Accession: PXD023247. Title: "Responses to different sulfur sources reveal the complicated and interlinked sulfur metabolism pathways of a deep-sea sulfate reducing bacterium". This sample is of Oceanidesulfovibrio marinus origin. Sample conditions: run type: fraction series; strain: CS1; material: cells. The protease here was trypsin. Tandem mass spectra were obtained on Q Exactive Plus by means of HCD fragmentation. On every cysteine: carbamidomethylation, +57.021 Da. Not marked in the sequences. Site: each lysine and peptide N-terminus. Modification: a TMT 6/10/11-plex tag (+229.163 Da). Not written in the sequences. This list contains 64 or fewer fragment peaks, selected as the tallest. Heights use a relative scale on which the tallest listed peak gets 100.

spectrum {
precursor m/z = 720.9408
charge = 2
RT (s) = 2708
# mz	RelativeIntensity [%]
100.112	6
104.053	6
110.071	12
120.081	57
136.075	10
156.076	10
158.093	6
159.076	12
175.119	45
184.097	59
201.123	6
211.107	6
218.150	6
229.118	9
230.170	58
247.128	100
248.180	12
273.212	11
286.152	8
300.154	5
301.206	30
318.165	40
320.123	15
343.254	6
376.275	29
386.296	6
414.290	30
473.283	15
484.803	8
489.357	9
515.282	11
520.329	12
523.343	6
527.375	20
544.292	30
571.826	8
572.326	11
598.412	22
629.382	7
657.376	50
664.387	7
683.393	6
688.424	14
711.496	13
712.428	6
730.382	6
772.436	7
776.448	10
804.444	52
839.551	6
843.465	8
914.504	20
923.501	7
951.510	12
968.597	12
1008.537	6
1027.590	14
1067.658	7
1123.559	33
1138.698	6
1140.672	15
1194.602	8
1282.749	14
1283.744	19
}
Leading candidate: ALLALQEVAQR 0.99
Mods: only the fixed ones
Chemical formula: C61[13C]4H114N17[15N]O18
Error: +0.5 ppm
Share of listed intensity explained: 33%
Bond coverage: 10 of 10
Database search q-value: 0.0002
Peaks accounted for:
175.119	y1 +R
473.283	y4 +VAQ
730.382	y6 +QE
843.465	y7 +L
914.504	y8 +A
1027.590	y9 +L
1140.672	y10 +L
301.206	b1 +A
414.290	b2 +L
527.375	b3 +L
598.412	b4 +A
711.496	b5 +L
839.551	b6 +Q
968.597	b7 +E
1067.658	b8 +V
1138.698	b9 +A
158.093	y1-NH3
286.152	y2-NH3
273.212	a1
386.296	a2
712.428	p-NH3^2
300.154	int EVA
230.170	cleaved tag